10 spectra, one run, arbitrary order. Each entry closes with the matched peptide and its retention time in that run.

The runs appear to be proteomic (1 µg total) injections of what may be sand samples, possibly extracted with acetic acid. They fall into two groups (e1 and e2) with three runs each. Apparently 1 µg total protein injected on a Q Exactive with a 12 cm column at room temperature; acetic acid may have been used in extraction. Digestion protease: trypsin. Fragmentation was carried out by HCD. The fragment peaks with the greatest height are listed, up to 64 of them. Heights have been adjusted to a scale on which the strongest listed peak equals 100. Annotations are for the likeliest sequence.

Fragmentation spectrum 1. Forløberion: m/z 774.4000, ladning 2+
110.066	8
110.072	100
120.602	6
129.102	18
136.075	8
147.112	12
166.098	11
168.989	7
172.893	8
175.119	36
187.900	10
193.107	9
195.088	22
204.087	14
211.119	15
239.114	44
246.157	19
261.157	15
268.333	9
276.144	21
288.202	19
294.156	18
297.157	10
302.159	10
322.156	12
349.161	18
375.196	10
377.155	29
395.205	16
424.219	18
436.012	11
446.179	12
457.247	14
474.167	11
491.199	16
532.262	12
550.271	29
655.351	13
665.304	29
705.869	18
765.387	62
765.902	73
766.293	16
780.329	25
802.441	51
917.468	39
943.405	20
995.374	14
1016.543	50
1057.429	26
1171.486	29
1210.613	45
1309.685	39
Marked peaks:
  175.12 y1 +R
  246.16 y2 +A
  375.20 y3 +E
  802.44 y8
  917.47 y9 +D
  1016.54 y10 +V
  1210.61 y12 +GH
  1309.69 y13 +V
  655.35 y13^2
  705.87 y14^2 +T
  239.11 b2 +HT
  395.21 b4 +VG
  532.26 b5 +H
  211.12 a2
  765.39 prec-H2O^2
  195.09 GH internal
  294.16 VGH internal
  110.07 immonium H
Best hit: HTVGHVDSVAGLEAR
Certainty: confident
Recorded at 21.5 min

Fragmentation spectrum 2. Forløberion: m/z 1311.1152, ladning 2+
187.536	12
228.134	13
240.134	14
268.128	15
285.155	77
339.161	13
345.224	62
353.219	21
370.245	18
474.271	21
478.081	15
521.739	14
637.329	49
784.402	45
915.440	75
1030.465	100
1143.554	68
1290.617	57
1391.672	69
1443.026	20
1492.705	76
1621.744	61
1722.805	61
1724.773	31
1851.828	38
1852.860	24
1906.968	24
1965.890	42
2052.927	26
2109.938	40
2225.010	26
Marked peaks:
  345.22 y3 +GLR
  474.27 y4 +E
  637.33 y5 +Y
  784.40 y6 +F
  915.44 y7 +M
  1030.47 y8 +D
  1143.55 y9 +I
  1290.62 y10 +F
  1391.67 y11 +T
  1492.71 y12 +T
  1621.74 y13 +E
  1722.81 y14 +T
  1851.83 y15 +E
  1965.89 y16 +N
  2052.93 y17 +S
  2109.94 y18 +G
  228.13 b2 +LN
  285.16 b3 +G
  268.13 b3-NH3
Best hit: LNGLNGSNETETTFIDMFYEGLR
Certainty: confident
Recorded at 87.2 min

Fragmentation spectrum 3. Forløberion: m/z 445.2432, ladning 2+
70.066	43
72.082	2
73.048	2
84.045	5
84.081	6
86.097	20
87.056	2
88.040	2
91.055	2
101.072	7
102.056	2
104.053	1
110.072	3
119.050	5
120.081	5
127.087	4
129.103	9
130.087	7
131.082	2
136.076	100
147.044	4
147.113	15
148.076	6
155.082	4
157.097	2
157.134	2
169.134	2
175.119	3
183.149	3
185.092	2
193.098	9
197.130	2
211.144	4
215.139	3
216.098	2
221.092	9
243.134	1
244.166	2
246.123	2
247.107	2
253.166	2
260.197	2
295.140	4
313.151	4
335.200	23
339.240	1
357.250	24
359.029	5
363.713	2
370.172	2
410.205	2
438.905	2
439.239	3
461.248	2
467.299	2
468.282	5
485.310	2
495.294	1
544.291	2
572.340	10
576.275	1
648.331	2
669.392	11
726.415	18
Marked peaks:
  147.11 y1 +K
  260.20 y2 +L
  357.25 y3 +P
  485.31 y4 +Q
  572.34 y5 +S
  669.39 y6 +P
  335.20 y6^2
  726.42 y7 +G
  363.71 y7^2
  221.09 b2 +YG
  129.10 y1-H2O
  130.09 y1-NH3
  339.24 y3-H2O
  467.30 y4-H2O
  468.28 y4-NH3
  193.10 a2
  127.09 GP-CO internal
  155.08 GP internal
  157.10 PS-CO internal
  183.15 PL-CO internal
  185.09 PS internal
  211.14 PL internal
  216.10 SQ internal
  295.14 PSQ-H2O internal
  313.15 PSQ internal
  370.17 GPSQ internal
  410.21 PSQP internal
  70.07 immonium P
  84.05 immonium Q-NH3
  84.08 immonium K-NH3
  86.10 immonium L/I
  101.07 immonium Q
  136.08 immonium Y
Best hit: YGPSQPLK
Certainty: confident
Recorded at 17.1 min

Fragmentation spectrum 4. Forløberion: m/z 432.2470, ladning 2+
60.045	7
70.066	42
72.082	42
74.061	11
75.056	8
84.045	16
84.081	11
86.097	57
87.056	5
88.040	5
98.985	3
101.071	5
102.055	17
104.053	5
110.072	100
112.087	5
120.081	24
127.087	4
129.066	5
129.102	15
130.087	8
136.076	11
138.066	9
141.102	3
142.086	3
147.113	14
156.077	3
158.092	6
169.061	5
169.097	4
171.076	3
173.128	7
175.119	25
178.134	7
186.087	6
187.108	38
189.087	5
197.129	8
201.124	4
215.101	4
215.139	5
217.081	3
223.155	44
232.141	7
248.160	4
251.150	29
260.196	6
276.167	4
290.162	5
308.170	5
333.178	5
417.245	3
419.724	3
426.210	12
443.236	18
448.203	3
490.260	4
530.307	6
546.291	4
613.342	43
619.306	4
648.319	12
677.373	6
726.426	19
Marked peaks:
  175.12 y1 +R
  443.24 y4 +PGN
  613.34 y6 +GI
  726.43 y7 +L
  251.15 b2 +HL
  308.17 b3 +G
  158.09 y1-NH3
  426.21 y4-NH3
  290.16 b3-H2O
  223.16 a2
  70.07 immonium P
  86.10 immonium L/I
  87.06 immonium N
  110.07 immonium H
  112.09 immonium R-NH3
Best hit: HLGIPGNR
Certainty: confident
Recorded at 15.7 min

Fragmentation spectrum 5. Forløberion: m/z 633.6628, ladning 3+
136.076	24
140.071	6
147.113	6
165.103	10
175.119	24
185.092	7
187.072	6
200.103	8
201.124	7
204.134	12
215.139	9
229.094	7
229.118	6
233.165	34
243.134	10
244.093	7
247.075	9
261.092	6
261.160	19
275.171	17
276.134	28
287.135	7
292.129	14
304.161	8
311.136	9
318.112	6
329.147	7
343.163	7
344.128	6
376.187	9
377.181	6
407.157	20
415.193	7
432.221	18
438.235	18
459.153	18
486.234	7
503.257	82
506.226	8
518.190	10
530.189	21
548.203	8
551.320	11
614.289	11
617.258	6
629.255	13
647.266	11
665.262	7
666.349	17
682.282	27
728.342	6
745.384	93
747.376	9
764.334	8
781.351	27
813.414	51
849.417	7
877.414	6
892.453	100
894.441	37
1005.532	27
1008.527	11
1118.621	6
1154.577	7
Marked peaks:
  175.12 y1 +R
  304.16 y2 +E
  432.22 y3 +Q
  503.26 y4 +A
  745.38 y6 +LE
  892.45 y7 +F
  1005.53 y8 +L
  1118.62 y9 +L
  276.13 b2 +FQ
  682.28 b5 +YQD
  781.35 b6 +V
  894.44 b7 +L
  287.14 y2-NH3
  415.19 y3-NH3
  486.23 y4-NH3
  614.29 y5-H2O
  665.26 b5-NH3
  877.41 b7-NH3
  200.10 AQ internal
  215.14 LE-CO internal
  233.17 LF-CO internal
  243.13 LE internal
  244.09 QD internal
  261.16 LF internal
  292.13 QY internal
  311.14 EAQ-H2O internal
  329.15 EAQ internal
  343.16 QDV internal
  407.16 YQD internal
  506.23 YQDV internal
  136.08 immonium Y
Best hit: FQYQDVLLFLEAQER
Certainty: confident
Recorded at 86.0 min

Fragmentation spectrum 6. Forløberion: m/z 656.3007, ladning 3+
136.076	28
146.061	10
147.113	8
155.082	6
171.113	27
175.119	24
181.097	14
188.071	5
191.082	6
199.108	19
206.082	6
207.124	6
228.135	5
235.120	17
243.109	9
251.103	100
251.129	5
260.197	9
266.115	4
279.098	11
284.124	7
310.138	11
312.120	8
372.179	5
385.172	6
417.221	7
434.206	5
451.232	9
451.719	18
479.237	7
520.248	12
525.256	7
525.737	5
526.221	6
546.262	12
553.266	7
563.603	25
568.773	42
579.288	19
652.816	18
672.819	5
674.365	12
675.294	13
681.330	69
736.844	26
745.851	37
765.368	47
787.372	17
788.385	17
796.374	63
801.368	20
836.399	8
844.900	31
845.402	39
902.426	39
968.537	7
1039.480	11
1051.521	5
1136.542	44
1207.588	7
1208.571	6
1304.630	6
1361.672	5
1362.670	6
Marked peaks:
  175.12 y1 +R
  451.23 y3 +FE
  579.29 y4 +Q
  765.37 y5 +W
  902.43 y6 +H
  451.72 y6^2
  1039.48 y7 +H
  520.25 y7^2
  1136.54 y8 +P
  568.77 y8^2
  1207.59 y9 +A
  1304.63 y10 +P
  652.82 y10^2
  681.33 y11^2 +G
  745.85 y12^2 +E
  796.37 y13^2 +T
  844.90 y14^2 +P
  563.60 y14^3
  279.10 b2 +DY
  434.21 y3-NH3
  672.82 y11-NH3^2
  736.84 y12-H2O^2
  787.37 y13-H2O^2
  251.10 a2
  155.08 GP internal
  171.11 PT-CO internal
  181.10 PT-H2O internal
  199.11 PT internal
  207.12 PH-CO internal
  235.12 PH internal
  266.12 EGP-H2O internal
  284.12 EGP internal
  372.18 PHH internal
  385.17 PTEG internal
  553.27 PTEGPA internal
  136.08 immonium Y
  845.40 y14^2 M+1
Best hit: DYPTEGPAPHHWQFER
Certainty: confident
Recorded at 36.0 min

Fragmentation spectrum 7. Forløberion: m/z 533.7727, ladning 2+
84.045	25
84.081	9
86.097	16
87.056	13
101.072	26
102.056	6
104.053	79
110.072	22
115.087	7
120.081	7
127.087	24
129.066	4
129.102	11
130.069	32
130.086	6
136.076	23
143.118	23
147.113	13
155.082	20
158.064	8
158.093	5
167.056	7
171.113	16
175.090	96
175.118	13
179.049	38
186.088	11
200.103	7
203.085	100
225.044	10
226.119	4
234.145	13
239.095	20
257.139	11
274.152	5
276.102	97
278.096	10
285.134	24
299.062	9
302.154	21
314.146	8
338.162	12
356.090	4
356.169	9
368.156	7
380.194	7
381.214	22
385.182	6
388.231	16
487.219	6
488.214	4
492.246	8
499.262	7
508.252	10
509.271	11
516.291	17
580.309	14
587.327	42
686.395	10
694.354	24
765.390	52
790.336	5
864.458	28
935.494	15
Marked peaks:
  147.11 y1 +K
  234.15 y2 +S
  381.21 y3 +F
  509.27 y4 +Q
  580.31 y5 +A
  694.35 y6 +N
  765.39 y7 +A
  864.46 y8 +V
  935.49 y9 +A
  203.09 b2 +MA
  302.15 b3 +V
  129.10 y1-H2O
  130.09 y1-NH3
  492.25 y4-NH3
  175.09 a2
  143.12 AV-CO internal
  158.09 AN-CO internal
  171.11 AV internal
  186.09 AN internal
  200.10 AQ internal
  314.15 NAQ internal
  385.18 ANAQ internal
  84.05 immonium Q-NH3
  84.08 immonium K-NH3
  87.06 immonium N
  101.07 immonium Q
  104.05 immonium M
  120.08 immonium F
Best hit: MAVANAQFSK
Certainty: confident
Recorded at 22.7 min

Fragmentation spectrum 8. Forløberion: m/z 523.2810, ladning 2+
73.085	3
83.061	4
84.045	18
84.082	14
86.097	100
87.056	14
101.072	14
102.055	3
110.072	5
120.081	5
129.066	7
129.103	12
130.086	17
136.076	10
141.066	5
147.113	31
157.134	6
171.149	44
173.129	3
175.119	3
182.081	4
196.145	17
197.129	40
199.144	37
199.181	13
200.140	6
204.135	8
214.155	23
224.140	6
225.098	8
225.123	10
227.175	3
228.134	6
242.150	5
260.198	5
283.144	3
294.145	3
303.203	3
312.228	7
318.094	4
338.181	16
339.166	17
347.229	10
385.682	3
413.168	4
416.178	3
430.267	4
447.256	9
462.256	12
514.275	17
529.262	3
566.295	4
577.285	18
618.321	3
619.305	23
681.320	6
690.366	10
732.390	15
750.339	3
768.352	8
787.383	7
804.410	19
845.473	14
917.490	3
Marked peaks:
  147.11 y1 +K
  260.20 y2 +I
  347.23 y3 +S
  462.26 y4 +D
  577.29 y5 +D
  690.37 y6 +L
  804.41 y7 +N
  917.49 y8 +L
  242.15 b2 +QL
  129.10 y1-H2O
  130.09 y1-NH3
  787.38 y7-NH3
  224.14 b2-H2O
  225.12 b2-NH3
  338.18 b3-H2O
  339.17 b3-NH3
  566.30 b5-H2O
  681.32 b6-H2O
  768.35 b7-H2O
  101.07 a1
  214.16 a2
  514.28 prec-H2O^2
  200.14 LN-CO internal
  228.13 LN internal
  318.09 DDS internal
  84.05 immonium Q-NH3
  84.08 immonium K-NH3
  86.10 immonium L/I
  87.06 immonium N
Best hit: QLNLDDSIK
Certainty: confident
Looks chimeric with: VVLIGDSGVGK, charge 2, m/z 522.31; its peaks: b2 199.14, y2 204.14, y3 303.20, b3 312.23, y5 447.26, y7 619.31, y8 732.39, y9 845.47
Recorded at 32.0 min

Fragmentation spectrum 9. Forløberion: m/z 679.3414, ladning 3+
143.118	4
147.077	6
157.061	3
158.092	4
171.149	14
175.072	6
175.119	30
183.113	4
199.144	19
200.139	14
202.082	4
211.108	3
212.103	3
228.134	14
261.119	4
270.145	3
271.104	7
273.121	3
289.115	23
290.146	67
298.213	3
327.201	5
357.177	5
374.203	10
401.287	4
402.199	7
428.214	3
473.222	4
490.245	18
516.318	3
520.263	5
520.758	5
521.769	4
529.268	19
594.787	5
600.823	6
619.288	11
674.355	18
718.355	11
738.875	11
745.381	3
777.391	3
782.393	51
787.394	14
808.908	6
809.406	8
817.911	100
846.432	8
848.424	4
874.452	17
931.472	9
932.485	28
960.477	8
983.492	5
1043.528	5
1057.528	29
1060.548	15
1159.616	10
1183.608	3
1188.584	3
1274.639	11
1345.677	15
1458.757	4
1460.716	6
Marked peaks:
  175.12 y1 +R
  290.15 y2 +D
  787.39 y7
  600.82 y11^2
  674.36 y12^2 +F
  738.88 y13^2 +E
  782.39 y14^2 +S
  817.91 y15^2 +A
  874.45 y16^2 +I
  931.47 y17^2 +N
  175.07 b2 +SS
  289.12 b3 +N
  402.20 b4 +I
  158.09 y1-NH3
  273.12 y2-NH3
  983.49 y9-NH3
  1183.61 y11-NH3
  808.91 y15-H2O^2
  157.06 b2-H2O
  271.10 b3-H2O
  147.08 a2
  261.12 a3
  374.20 a4
  200.14 NI-CO internal
  202.08 SN internal
  228.13 NI internal
  270.15 PAT internal
  809.41 y15-H2O^2 M+1
Best hit: SSNIASEFSIGRPATIDDR
Certainty: confident
Looks chimeric with: VVVQLTVEPMSR, charge 2, m/z 679.38; its peaks: b2 199.14, b3 298.21, y4 490.25, y5 619.29, y6 718.36, y8 932.49, y9 1060.55, y10 1159.62
Recorded at 46.7 min

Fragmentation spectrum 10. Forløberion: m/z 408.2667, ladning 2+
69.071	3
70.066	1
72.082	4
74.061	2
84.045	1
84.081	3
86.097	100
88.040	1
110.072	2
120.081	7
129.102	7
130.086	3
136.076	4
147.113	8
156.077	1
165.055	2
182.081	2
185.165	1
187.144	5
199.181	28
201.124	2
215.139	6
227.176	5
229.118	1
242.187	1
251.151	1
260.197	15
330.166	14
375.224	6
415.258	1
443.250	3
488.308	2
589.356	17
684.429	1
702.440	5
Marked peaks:
  147.11 y1 +K
  260.20 y2 +L
  375.22 y3 +D
  488.31 y4 +L
  589.36 y5 +T
  702.44 y6 +I
  227.18 b2 +II
  129.10 y1-H2O
  130.09 y1-NH3
  242.19 y2-H2O
  684.43 y6-H2O
  199.18 a2
  187.14 IT-CO internal
  201.12 LD-CO internal
  215.14 IT internal
  229.12 LD internal
  330.17 TLD internal
  443.25 ITLD internal
  74.06 immonium T
  84.08 immonium K-NH3
  86.10 immonium L/I
  88.04 immonium D
Best hit: IITLDLK
Certainty: confident
Recorded at 41.9 min